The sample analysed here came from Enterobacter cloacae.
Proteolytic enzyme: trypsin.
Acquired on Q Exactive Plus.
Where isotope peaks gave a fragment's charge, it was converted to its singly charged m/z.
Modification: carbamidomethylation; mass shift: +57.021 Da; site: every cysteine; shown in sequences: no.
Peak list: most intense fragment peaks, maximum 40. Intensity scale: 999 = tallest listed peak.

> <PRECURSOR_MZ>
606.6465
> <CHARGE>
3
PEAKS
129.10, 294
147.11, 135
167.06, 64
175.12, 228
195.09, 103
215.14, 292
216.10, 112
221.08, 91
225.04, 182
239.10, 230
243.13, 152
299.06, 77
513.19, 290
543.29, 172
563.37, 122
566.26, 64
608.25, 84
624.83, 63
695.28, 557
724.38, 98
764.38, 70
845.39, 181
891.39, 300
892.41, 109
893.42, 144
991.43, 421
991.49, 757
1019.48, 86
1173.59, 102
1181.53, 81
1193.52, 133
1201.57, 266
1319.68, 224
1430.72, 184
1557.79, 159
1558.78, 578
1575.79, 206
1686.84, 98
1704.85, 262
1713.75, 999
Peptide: LEQQALNKESDEASKK (prob. 0.99)
Molecular formula: C75H128N22O30
Calculated monoisotopic mass: 1816.9167 Da
Bonds covered: 8 of 15
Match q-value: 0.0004
From protein: Chaperone protein ClpB (clpB, A0A7H8UE04)
Interpreted peaks: {"147.11": "y1+", "764.38": "y7+", "893.42": "y8+", "624.83": "y11++", "1319.68": "y12+", "724.38": "y13++", "1575.79": "y14+", "1704.85": "y15+", "243.13": "b2+", "129.10": "y1-H2O+", "1430.72": "y13-NH3+", "1557.79": "y14-H2O+", "1558.78": "y14-NH3+", "1686.84": "y15-H2O+", "215.14": "a2+"}